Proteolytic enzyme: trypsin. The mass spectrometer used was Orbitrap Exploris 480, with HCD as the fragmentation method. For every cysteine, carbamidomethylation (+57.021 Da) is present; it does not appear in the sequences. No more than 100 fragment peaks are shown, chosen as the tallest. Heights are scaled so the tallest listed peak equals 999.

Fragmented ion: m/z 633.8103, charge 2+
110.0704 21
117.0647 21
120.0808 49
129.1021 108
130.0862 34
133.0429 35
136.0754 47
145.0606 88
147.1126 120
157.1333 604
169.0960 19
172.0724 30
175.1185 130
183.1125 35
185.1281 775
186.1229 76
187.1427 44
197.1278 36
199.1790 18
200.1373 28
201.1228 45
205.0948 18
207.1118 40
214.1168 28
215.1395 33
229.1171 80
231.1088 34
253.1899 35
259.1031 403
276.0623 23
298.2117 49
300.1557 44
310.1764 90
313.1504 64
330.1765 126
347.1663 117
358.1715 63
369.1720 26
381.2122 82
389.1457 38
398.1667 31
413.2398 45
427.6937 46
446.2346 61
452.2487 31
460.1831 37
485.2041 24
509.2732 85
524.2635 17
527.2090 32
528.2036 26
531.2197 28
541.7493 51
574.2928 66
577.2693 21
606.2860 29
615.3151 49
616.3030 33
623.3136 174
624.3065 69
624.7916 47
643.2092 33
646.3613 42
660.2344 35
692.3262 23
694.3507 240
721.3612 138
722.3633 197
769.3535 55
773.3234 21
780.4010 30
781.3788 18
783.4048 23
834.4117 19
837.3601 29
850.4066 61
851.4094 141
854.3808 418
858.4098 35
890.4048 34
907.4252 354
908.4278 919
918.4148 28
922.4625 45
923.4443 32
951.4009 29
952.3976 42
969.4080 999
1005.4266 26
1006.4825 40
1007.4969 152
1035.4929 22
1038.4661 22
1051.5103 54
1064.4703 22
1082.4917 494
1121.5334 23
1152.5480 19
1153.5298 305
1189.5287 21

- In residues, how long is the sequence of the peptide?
  12 residues long.

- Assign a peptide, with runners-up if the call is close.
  {"IAIDCANGAAYK": "99%"}

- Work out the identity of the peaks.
  y9 = 969.4080, b2 = 185.1281, a2 = 157.1333, y10 = 1082.4917, y8 = 854.3808, y11 = 1153.5298, y7 = 694.3507, y6 = 623.3136, y1 = 147.1126, y1-H2O = 129.1021, y2 = 310.1764, y5 = 509.2732, y3 = 381.2122, ID internal = 229.1171, y10^2 = 541.7493, b3 = 298.2117, imm(Y) = 136.0754, y8^2 = 427.6937, ID-CO internal = 201.1228, b4 = 413.2398, AID internal = 300.1557, IDC internal = 389.1457, AIDC internal = 460.1831, imm(C(cam)) = 133.0429, y1-NH3 = 130.0862, y4 = 452.2487, NG internal = 172.0724, y6-NH3 = 606.2860, y9-H2O = 951.4009, y8-NH3 = 837.3601, y9^2 = 485.2041, DC internal = 276.0623, y11^2 = 577.2693

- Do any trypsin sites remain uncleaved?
  There are none.

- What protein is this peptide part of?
  Phosphoglucosamine mutase (glmM, Q1MC77, Rhizobium johnstonii), residues 179 to 190; the same sequence is also encoded elsewhere (other genes: 1).

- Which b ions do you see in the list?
  b2, b3 and b4.